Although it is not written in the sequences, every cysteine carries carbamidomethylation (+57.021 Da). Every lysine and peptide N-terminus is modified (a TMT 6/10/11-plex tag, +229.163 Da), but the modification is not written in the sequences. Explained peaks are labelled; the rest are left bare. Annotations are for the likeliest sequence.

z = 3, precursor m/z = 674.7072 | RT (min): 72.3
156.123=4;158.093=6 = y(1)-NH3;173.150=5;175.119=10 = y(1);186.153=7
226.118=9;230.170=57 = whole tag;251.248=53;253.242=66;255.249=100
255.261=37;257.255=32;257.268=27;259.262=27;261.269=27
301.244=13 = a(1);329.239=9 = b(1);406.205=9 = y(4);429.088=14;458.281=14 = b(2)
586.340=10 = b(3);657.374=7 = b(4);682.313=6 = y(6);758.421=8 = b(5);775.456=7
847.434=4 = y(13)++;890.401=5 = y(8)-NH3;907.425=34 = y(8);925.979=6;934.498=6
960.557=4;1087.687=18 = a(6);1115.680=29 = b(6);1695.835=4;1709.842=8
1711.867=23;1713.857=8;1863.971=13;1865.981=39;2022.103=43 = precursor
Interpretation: VEQATKPQFESSGR, 0.99
Molecular formula: C82[13C]8H146N22[15N]2O28; Precursor mass error: +2.5 ppm; Intensity explained: 35%; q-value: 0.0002; Protein's organism: Cyprinodon variegatus; Residues the ladder does not order: P7-Q8, F9-E10, S11-G13

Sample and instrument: Species: Cyprinodon variegatus. Experimental condition: run type: fraction series; material: liver; sex: male; TMT mix: 5 ethinyl estradiol 100 ng/L pools and 5 solvent control (DMSO) pools; time: 7 days exposure. Digestion enzyme: trypsin. The instrument was LTQ Orbitrap Elite.